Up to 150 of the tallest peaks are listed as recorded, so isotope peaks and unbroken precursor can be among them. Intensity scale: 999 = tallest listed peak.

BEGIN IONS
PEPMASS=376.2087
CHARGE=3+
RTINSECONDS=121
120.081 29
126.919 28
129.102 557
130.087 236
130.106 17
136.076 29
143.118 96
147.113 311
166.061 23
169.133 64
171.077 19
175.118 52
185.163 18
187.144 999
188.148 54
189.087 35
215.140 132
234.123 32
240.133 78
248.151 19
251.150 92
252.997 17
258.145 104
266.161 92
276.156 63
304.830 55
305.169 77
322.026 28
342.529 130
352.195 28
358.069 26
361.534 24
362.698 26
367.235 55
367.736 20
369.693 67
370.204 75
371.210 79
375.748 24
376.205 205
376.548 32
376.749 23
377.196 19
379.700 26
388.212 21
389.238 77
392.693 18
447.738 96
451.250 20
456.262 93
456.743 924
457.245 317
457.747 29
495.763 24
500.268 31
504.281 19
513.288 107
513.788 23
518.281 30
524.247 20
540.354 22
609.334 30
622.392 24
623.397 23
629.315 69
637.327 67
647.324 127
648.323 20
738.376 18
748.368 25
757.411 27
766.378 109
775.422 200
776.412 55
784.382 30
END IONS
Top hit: TLHKEELEK, probability 99%
Mods: none
Chemical formula: C49H83N13O17
Intensity explained: 78%
Backbone bonds with an ion: 8 of 8
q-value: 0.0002
Taxon: Stylophora pistillata
Precursor neutral mass: 1125.604 Da
Order not fixed by the main ion series: none
Ion assignments:
129.10,y1-H2O
130.09,y1-NH3
130.11,y1-H2O 13C
147.11,y1
187.14,a2
188.15,a2 13C
215.14,b2
251.15,int LH
258.15,y2-H2O
266.16,int HK
276.16,y2
304.83,y7³⁺
305.17,b5²⁺
352.20,b3
369.69,b6²⁺
370.20,precursor-H2O³⁺
376.21,precursor³⁺
379.70,y6-NH3²⁺
388.21,y6²⁺
389.24,y3
447.74,y7-H2O²⁺
456.74,y7²⁺
457.25,y7²⁺ 13C
457.75,y7²⁺ 13C2
500.27,y4-H2O
504.28,y8-H2O²⁺
513.29,y8²⁺
513.79,y8²⁺ 13C
518.28,y4
524.25,int HKEE
609.33,b5
629.32,y5-H2O
647.32,y5
648.32,y5 13C
738.38,b6
757.41,y6-H2O
775.42,y6

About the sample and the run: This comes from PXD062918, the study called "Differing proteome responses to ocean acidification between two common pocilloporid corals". Taxon: Stylophora pistillata. The sample: material: whole body tissue; treatment: seawater pCO2 ~940 ppm; time: 62 days; medium: seawater at 28 C; method: Q Exactive HF, label-free. Peptides were generated by digestion with trypsin. Fragmentation mode: HCD.